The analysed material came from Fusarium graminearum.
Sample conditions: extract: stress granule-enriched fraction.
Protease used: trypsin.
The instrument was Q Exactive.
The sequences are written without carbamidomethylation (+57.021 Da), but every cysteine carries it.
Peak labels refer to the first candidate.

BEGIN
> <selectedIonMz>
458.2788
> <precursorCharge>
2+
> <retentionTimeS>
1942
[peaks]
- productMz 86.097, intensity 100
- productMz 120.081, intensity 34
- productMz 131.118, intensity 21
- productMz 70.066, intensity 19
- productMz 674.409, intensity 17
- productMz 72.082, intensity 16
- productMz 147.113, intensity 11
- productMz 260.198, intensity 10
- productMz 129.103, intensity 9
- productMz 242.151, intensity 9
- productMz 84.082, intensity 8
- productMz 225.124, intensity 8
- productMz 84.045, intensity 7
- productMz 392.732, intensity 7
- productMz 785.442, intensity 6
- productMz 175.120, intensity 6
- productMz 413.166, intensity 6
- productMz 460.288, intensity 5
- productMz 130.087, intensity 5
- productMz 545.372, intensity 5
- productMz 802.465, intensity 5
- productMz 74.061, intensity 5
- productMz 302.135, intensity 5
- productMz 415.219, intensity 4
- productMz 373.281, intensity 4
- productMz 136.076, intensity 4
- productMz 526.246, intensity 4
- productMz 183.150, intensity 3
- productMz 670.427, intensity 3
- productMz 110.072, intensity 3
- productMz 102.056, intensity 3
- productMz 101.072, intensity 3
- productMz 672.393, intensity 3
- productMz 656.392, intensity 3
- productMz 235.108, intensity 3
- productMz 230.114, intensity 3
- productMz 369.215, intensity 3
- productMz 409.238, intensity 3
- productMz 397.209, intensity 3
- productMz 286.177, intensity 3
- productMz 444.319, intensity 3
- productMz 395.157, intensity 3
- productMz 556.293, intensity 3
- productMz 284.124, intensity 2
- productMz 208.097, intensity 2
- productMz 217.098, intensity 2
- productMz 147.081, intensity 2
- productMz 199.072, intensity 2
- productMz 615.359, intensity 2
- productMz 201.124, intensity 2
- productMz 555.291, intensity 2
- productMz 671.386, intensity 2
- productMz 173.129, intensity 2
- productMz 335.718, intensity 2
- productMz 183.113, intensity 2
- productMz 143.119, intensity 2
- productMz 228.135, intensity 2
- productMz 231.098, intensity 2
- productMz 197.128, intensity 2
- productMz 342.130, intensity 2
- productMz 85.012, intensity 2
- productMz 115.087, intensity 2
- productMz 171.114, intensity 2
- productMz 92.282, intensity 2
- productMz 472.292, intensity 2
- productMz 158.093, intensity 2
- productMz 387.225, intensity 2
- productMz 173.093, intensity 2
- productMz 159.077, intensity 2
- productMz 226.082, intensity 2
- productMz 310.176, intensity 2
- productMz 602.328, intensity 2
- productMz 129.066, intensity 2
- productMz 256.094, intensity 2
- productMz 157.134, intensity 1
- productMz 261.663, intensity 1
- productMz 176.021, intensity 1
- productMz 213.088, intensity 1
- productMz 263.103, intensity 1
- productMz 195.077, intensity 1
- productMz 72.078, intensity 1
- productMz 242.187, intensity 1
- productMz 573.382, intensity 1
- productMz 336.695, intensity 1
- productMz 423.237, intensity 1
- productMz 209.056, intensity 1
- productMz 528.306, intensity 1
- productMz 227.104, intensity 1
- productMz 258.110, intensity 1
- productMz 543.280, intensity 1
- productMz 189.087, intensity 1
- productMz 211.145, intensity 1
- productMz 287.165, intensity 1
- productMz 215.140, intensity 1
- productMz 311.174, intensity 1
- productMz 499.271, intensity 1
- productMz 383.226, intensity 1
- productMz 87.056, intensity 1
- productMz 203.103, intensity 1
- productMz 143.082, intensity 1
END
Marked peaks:
imm L/I 86.10
y6 674.41
y1 147.11
y2 260.20
y1-H2O 129.10
b2 242.15
imm K-NH3 84.08
b2-NH3 225.12
imm E-H2O 84.05
y7-H2O++ 392.73
y7-NH3 785.44
y1-NH3 130.09
y5 545.37
y7 802.47
imm T 74.06
int. ETA 302.14
int. ETAL 415.22
y3 373.28
b5-NH3 526.25
imm E 102.06
imm Q 101.07
y6-H2O 656.39
int. QE-CO 230.11
int. TAL 286.18
y4 444.32
int. ETA-H2O 284.12
int. ET 231.10
int. TA 173.09
int. ET-H2O 213.09
y2-H2O 242.19
int. QE 258.11
b5 543.28
int. ET-CO 203.10
Possible sequences:
- LQETALLK [confident]
PTMs: none
Elemental formula: C41H74N10O13
Monoisotopic mass: 914.5437 Da
Share of listed intensity explained: 54%
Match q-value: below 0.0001
From protein: Fumarylacetoacetase (FUG_LOCUS220918, A0A4U9F6P4)
Residues: 108-115
Measured neutral mass: 914.543 Da
Order not shown by the fragments: none